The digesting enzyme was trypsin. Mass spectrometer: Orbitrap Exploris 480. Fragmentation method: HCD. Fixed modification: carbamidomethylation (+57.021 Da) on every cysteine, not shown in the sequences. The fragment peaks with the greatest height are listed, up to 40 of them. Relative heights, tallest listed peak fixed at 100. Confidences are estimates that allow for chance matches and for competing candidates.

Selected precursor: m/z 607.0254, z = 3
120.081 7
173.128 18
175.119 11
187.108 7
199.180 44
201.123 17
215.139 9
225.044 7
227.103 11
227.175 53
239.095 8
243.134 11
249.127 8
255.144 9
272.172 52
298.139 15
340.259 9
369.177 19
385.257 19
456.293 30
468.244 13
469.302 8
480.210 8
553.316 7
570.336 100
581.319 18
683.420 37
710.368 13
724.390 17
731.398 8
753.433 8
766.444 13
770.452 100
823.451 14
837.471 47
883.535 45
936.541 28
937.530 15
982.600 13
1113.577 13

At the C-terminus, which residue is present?
It is arginine (R).

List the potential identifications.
{"LLIEPEAAVLSINAIPR": "secure"}

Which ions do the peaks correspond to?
[(173.128, "internal LS-CO"), (175.119, "y1"), (199.180, "a2"), (201.123, "internal LS"), (215.139, "internal IE-CO"), (227.103, "internal EP"), (227.175, "b2"), (243.134, "internal IE"), (255.144, "y2-NH3"), (272.172, "y2"), (298.139, "internal PEA"), (340.259, "b3"), (369.177, "internal PEAA"), (385.257, "y3"), (456.293, "y4"), (468.244, "internal PEAAV"), (469.302, "b4"), (570.336, "y5"), (683.420, "y6"), (770.452, "y7"), (837.471, "b8"), (883.535, "y8"), (936.541, "b9"), (982.600, "y9")]

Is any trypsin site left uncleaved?
Count: 0.

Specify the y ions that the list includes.
y1, y2, y3, y4, y5, y6, y7, y8 and y9.

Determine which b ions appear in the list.
b2, b3, b4, b8 and b9.